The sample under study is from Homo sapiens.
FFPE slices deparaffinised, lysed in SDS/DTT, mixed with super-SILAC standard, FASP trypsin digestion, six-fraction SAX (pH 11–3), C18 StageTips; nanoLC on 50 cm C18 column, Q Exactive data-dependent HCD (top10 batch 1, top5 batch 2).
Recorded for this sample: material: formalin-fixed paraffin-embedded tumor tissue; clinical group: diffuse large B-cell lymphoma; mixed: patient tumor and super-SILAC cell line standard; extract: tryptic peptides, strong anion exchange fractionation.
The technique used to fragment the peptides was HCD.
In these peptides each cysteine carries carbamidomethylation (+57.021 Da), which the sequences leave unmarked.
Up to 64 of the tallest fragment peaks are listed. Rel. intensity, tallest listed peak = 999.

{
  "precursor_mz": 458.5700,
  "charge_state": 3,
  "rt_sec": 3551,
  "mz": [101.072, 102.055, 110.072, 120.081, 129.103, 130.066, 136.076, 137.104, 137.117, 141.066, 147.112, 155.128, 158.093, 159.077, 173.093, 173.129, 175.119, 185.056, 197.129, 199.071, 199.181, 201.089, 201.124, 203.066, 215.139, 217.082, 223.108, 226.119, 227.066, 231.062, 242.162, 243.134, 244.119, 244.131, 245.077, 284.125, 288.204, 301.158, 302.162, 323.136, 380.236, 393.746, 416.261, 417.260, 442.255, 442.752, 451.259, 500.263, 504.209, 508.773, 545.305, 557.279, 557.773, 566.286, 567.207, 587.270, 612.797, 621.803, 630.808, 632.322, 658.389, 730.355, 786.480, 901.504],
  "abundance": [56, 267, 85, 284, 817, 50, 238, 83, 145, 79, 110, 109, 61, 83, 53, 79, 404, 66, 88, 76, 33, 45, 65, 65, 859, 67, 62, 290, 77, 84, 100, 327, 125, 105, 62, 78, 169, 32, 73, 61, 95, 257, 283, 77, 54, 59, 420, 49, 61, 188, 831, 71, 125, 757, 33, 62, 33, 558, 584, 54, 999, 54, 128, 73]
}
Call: LEDDDKLEQIR
Certainty: 99%
Lower-ranked matches: nothing close
Calculated mass: 1372.6834 Da; Cleavages seen: 10 of 10; Protein match: Tryptophan--tRNA ligase, cytoplasmic (WARS1, P23381); Position in protein: 407-417; Organism: Homo sapiens; Measured neutral mass: 1372.688 Da; Stretches of unproven order: none
Explained peaks:
m/z 101.072: Imm-Q
m/z 102.055: Imm-E
m/z 158.093: y1-NH3
m/z 175.119: y1
m/z 203.066: DD-CO internal
m/z 215.139: a2
m/z 217.082: ED-CO internal
m/z 227.066: ED-H2O internal
m/z 231.062: DD internal
m/z 243.134: b2
m/z 244.131: DK internal
m/z 245.077: ED internal
m/z 288.204: y2
m/z 393.746: y6++
m/z 416.261: y3
m/z 442.255: y7-H2O++
m/z 442.752: y7-H2O++ 13C
m/z 451.259: y7++
m/z 500.263: y8-NH3++
m/z 508.773: y8++
m/z 545.305: y4
m/z 557.279: y9-H2O++
m/z 557.773: y9-NH3++
m/z 566.286: y9++
m/z 621.803: y10-H2O++
m/z 630.808: y10++
m/z 658.389: y5
m/z 786.480: y6
m/z 901.504: y7